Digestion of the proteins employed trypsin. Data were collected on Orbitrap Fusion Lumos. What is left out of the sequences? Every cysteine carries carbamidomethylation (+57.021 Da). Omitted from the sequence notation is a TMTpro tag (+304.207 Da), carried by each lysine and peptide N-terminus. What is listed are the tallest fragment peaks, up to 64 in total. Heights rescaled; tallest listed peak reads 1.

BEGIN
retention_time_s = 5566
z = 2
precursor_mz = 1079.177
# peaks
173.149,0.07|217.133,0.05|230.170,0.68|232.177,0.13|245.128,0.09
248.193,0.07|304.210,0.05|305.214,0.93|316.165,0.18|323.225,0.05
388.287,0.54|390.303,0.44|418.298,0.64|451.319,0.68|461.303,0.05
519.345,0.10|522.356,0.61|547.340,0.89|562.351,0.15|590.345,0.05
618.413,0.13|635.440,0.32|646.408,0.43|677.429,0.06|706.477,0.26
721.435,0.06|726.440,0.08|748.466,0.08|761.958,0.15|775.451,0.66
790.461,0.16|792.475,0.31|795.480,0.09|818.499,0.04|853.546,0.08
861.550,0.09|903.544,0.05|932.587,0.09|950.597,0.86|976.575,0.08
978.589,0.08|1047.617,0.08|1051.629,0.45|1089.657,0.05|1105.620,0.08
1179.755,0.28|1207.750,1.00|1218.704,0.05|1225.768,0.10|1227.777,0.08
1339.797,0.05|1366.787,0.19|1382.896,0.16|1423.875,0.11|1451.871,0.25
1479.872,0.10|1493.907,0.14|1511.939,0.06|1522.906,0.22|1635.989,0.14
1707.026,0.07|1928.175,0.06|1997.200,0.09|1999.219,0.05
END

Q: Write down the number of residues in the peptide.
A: It contains 11 residues.

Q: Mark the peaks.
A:
* 451.319 = y1
* 522.356 = y2
* 635.440 = y3
* 706.477 = y4
* 853.546 = y5
* 950.597 = y6
* 1382.896 = y7
* 1511.939 = y8
* 418.298 = b1
* 547.340 = b2
* 646.408 = b3
* 775.451 = b4
* 1207.750 = b5
* 1451.871 = b7
* 726.440 = b7++
* 1522.906 = b8
* 761.958 = b8++
* 1635.989 = b9
* 818.499 = b9++
* 1707.026 = b10
* 390.303 = a1
* 519.345 = a2
* 618.413 = a3
* 1179.755 = a5
* 1423.875 = a7
* 217.133 = internal PF-CO
* 245.128 = internal PF
* 316.165 = internal PFA
* 562.351 = internal EK
* 677.429 = internal KPF
* 748.466 = internal KPFA
* 790.461 = internal EVEK
* 305.214 = intact tag

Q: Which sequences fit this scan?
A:
1. IEVEKPFAIAK, 99%

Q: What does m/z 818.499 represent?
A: At m/z 818.499 the ion is b9++, which denotes the first 9 residues (IEVEKPFAI), charge 2+.

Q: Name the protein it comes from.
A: Peptidyl-prolyl cis-trans isomerase B (Ppib, P24369), residues 205 to 215.

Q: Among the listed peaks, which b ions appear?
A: b1, b2, b3, b4, b5, b7, b8, b9 and b10.

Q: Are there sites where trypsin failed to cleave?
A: No site was missed.